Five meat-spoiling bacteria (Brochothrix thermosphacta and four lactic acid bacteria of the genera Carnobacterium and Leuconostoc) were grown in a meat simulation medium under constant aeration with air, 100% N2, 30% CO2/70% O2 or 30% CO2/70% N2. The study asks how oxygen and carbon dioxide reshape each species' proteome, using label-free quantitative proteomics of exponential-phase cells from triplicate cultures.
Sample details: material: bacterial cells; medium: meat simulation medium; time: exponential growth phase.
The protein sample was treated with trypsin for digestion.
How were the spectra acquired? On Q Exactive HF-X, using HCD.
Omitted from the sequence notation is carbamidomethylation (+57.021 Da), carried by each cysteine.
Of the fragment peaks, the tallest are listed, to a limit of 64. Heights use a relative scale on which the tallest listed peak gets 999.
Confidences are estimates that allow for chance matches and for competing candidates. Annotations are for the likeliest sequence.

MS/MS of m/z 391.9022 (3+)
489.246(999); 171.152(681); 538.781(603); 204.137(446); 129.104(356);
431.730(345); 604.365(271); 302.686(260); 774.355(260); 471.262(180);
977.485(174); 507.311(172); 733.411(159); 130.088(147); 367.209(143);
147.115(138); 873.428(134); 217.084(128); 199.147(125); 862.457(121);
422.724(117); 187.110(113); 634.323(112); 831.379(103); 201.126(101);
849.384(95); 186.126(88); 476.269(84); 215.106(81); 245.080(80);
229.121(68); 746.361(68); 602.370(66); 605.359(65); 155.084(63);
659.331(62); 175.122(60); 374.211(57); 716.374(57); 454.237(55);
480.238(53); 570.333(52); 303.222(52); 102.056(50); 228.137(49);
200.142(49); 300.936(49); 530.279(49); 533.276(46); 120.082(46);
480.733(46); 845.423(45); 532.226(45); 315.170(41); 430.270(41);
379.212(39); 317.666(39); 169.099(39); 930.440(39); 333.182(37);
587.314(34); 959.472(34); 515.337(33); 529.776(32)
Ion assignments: 147.115 -> y_1, 303.222 -> y_2, 507.311 -> y_4, 604.365 -> y_5, 302.686 -> y_5^2, 471.262 -> b_4, 570.333 -> b_5, 129.104 -> y_1-H2O, 130.088 -> y_1-NH3, 454.237 -> b_4-NH3, 120.082 -> imm(F)
Likeliest peptide: KNLDVPGFRK (90%)
PTMs: none; Chemical formula: C53H88N16O14; Theoretical neutral mass: 1172.6666 Da; Source protein: Trigger factor (tig, A0A4R9CHU2); Protein's organism: Carnobacterium divergens; Neutral mass: 1172.685 Da
Likely also present: VVDEMRLEGK, charge 3, m/z 392.55; its peaks: 199.147 -> b_2, 204.137 -> y_2, 333.182 -> y_3, 602.370 -> y_5, 733.411 -> y_6, 862.457 -> y_7, 977.485 -> y_8